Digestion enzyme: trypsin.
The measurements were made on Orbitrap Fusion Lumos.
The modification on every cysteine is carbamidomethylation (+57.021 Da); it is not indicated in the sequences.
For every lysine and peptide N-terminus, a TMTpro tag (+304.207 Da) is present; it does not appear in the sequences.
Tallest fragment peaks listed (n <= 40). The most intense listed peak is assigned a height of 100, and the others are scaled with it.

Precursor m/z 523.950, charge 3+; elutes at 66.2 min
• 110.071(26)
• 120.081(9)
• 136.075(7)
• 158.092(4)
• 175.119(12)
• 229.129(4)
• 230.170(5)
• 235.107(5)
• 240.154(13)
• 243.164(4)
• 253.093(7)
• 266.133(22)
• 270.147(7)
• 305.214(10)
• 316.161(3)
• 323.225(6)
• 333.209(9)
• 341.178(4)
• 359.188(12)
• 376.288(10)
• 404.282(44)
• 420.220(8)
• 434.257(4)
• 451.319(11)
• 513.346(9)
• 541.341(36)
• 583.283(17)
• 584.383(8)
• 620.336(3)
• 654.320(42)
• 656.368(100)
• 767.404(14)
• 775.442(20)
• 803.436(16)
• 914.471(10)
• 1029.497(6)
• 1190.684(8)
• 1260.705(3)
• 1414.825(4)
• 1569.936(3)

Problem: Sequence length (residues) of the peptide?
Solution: 11 amino acid residues.

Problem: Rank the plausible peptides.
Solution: {"VHDFIAYSSAR": "confident, 99%"}

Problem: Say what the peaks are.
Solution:
imm(H)	110.07
imm(F)	120.08
imm(Y)	136.08
y1-NH3	158.09
y1	175.12
y2-NH3	229.13
internal AY	235.11
internal HD	253.09
cleaved tag	305.21
y3-NH3	316.16
a1	376.29
b1	404.28
y4	420.22
a2	513.35
b2	541.34
y5	583.28
y6	654.32
b3	656.37
y7	767.40
a4	775.44
b4	803.44
y8	914.47
y9	1029.50

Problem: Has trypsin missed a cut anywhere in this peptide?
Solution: Missed sites: 0.